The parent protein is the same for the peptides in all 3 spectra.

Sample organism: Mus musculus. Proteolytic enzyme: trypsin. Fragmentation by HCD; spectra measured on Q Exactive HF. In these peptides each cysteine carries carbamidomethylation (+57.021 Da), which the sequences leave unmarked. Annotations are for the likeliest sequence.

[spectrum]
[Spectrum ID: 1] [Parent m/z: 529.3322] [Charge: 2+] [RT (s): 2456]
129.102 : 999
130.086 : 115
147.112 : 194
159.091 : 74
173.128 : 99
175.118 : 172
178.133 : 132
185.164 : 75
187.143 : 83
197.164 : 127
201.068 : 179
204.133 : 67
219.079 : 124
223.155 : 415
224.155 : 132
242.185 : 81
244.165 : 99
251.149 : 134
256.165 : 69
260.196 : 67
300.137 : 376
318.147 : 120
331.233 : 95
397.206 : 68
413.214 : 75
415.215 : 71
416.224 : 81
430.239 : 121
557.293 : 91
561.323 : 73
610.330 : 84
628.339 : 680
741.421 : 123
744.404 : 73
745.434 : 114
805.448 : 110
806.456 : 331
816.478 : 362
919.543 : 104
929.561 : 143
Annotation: y1 +K = 147.11; y2 +L = 260.20; y3 +A = 331.23; y5 +TE = 561.32; y8 +AAL = 816.48; y9 +L = 929.56; b2 +KL = 242.19; y1-H2O = 129.10; y1-NH3 = 130.09
Leading candidate: KLAALTEALK [very high, 99%]
Apparently also in the isolation window: MSVLPTPASR/2 at m/z 529.78, with y1 = 175.12; b2 = 219.08; b3 = 318.15; y4 = 430.24; y6 = 628.34; y7 = 741.42

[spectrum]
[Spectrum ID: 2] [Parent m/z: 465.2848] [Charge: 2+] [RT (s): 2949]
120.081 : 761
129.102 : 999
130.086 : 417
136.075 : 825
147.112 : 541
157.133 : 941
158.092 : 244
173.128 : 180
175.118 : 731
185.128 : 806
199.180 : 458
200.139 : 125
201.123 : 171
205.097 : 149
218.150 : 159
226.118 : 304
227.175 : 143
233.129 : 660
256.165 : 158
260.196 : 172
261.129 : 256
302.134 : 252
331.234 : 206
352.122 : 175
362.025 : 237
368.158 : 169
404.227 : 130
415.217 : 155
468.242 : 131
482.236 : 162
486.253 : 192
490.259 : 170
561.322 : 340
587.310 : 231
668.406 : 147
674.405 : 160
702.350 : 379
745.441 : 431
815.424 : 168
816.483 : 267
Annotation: y1 +K = 147.11; y2 +L = 260.20; y3 +A = 331.23; y5 +TE = 561.32; y6 +L = 674.41; y7 +A = 745.44; y8 +A = 816.48; b2 +LA = 185.13; b3 +A = 256.17; y1-H2O = 129.10; y1-NH3 = 130.09; a2 = 157.13; TEA internal = 302.13; ALTE internal = 415.22
Leading candidate: LAALTEALK [very high, 99%]

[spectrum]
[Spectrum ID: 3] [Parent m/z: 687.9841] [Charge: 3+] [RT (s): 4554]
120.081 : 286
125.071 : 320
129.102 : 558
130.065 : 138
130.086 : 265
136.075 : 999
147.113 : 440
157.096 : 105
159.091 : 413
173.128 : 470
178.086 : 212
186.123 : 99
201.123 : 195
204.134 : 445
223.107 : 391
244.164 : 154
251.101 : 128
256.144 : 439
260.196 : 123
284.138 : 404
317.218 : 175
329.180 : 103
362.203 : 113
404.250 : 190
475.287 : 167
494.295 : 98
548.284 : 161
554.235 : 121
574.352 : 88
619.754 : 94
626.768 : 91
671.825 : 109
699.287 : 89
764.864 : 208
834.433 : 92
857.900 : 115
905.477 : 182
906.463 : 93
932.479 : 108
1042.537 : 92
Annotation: y1 +K = 147.11; y2 +G = 204.13; y3 +L = 317.22; y4 +S = 404.25; y5 +A = 475.29; y6 +V = 574.35; y8 +EM = 834.43; y9 +A = 905.48; y10 +H = 1042.54; y13²⁺ +NDA = 671.83; y14²⁺ +W = 764.86; y15²⁺ +W = 857.90; b2 +YS = 251.10; y1-H2O = 129.10; y1-NH3 = 130.09; y2-H2O = 186.12; y11-H2O²⁺ = 548.28; a2 = 223.11; SL-CO internal = 173.13; SL internal = 201.12; PW-CO internal = 256.14; PW internal = 284.14; ASLG internal = 329.18; PWWND internal = 699.29; immonium Y = 136.08; immonium W = 159.09
Leading candidate: YSPWWNDAHAEMVASLGK [very high, 99%]

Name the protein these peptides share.
Protein SHQ1 homolog (Shq1, Q7TMX5).

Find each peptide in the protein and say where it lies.
YSPWWNDAHAEMVASLGK (217-234), KLAALTEALK (399-408), LAALTEALK (400-408).

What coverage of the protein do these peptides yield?
28/569 residues (5%).